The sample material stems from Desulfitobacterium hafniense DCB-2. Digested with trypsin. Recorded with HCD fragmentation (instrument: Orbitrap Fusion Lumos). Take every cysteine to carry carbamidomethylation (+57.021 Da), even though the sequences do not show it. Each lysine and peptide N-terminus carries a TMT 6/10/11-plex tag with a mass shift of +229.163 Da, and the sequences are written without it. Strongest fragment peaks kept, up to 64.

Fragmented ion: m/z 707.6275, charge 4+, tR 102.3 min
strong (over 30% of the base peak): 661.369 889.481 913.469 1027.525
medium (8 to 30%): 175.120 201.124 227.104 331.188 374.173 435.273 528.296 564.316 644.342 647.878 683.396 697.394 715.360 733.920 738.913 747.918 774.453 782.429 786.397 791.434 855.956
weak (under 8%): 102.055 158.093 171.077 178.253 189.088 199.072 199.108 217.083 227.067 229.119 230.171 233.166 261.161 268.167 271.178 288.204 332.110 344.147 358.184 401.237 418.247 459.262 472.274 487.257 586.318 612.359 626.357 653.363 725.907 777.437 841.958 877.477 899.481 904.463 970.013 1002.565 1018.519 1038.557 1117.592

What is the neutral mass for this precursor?
Take the m/z, subtract 1.00728, multiply what remains by 4, and you get 2826.481 Da.

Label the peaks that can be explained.
175.120,y1 +R
288.204,y2 +L
435.273,y3 +F
564.316,y4 +E
661.369,y5 +P
331.188,y5^2+
774.453,y6 +I
889.481,y7 +D
1002.565,y8 +L
1117.592,y9 +D
401.237,b2 +GN
472.274,b3 +A
586.318,b4 +N
715.360,b5 +E
786.397,b6 +A
899.481,b7 +I
528.296,b8^2+ +R
626.357,b10^2+ +PV
697.394,b12^2+ +AA
747.918,b13^2+ +T
791.434,b14^2+ +S
855.956,b15^2+ +E
913.469,b16^2+ +D
970.013,b17^2+ +L
1027.525,b18^2+ +D
158.093,y1-NH3
271.178,y2-NH3
418.247,y3-NH3
644.342,y5-NH3
1038.557,b8-NH3
653.363,b11-NH3^2+
738.913,b13-H2O^2+
782.429,b14-H2O^2+
904.463,b16-H2O^2+
1018.519,b18-H2O^2+
171.077,int(TS-H2O)
189.088,int(TS)
199.072,int(SE-H2O)
199.108,int(PE-CO)
201.124,int(DL-CO)
217.083,int(SE)
227.104,int(PE)
229.119,int(DL)
233.166,int(FL-CO)
261.161,int(FL)
268.167,int(PVA)
332.110,int(SED)
344.147,int(DLD)
374.173,int(PEF)
487.257,int(IPEF)
102.055,immonium E
230.171,cleaved tag

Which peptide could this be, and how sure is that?
1. GNANEAIRPVAATSEDLDIPEFLR - 0.99

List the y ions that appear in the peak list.
y1, y2, y3, y4, y5, y6, y7, y8 and y9.

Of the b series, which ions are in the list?
b2, b3, b4, b5, b6, b7, b8, b10, b12, b13, b14, b15, b16, b17 and b18.